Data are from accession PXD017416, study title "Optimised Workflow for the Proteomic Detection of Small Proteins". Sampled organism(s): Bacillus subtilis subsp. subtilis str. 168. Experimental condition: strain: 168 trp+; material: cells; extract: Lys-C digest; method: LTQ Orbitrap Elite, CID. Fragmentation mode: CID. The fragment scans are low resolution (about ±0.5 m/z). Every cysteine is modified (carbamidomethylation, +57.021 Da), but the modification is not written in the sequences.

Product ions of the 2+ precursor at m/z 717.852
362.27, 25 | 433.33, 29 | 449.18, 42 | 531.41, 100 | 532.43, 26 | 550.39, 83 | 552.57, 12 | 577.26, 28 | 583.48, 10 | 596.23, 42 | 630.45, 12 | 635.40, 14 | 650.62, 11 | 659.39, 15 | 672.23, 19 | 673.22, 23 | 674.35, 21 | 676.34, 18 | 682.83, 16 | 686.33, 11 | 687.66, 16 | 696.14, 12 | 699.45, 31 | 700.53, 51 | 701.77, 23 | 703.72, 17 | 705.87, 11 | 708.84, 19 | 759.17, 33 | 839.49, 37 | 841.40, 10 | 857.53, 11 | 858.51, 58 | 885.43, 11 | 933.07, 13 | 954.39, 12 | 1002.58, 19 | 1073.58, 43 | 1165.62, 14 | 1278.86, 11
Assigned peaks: 362.27 is y3 +PM(ox)V, 449.18 is y4 +S, 577.26 is y5 +Q, 676.34 is y6 +V, 839.49 is y7 +Y, 1002.58 is y8 +Y, 1165.62 is y9 +Y, 433.33 is b3 +(carb)-LLY, 596.23 is b4 +Y, 858.51 is b6 +YV, 1073.58 is b8 +QS, 659.39 is y6-NH3, 708.84 is precursor-H2O++
What it could be:
- (carb)-LLYYYVQSPM(ox)V 90%
Formula: C68H99N13O19S | Calculated mass: 1433.6901 Da | Matched intensity: 38% | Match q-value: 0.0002 | From protein: Putative aminopeptidase YhfE (yhfE, O07603) | Measured neutral mass: 1433.689 Da